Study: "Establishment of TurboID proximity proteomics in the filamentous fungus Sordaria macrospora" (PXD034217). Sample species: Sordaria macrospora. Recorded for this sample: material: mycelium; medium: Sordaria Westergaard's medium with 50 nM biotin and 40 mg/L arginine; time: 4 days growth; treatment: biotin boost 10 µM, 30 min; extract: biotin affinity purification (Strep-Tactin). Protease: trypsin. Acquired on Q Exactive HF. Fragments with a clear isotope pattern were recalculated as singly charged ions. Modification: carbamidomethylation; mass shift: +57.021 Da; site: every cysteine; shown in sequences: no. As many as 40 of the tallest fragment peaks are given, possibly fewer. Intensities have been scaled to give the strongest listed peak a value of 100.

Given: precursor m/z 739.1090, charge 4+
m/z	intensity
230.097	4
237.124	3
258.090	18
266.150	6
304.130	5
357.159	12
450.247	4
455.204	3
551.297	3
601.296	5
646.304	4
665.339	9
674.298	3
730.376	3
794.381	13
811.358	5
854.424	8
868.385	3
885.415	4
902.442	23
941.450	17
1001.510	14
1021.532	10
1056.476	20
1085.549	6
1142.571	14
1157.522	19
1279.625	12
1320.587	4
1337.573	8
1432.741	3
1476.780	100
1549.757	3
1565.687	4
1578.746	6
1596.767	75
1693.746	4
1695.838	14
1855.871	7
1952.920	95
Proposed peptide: SKEIMNAAGVPCVPGYHGPEQS[Formyl]VEQLK (35%)
Measured neutral mass: 2952.407 Da
Fragment assignments:
y9	1085.55
y10 +G	1142.57
y11 +H	1279.63
y14 +PGY	1596.77
y15 +V	1695.84
y16 +C	1855.87
y17 +P	1952.92
b9	902.44
b10 +V	1001.51
y14-H2O	1578.75
b9-NH3	885.42
int. PC-CO	230.10
int. PC	258.09
int. VPC	357.16
int. PGYH	455.20
int. PCVPGY	674.30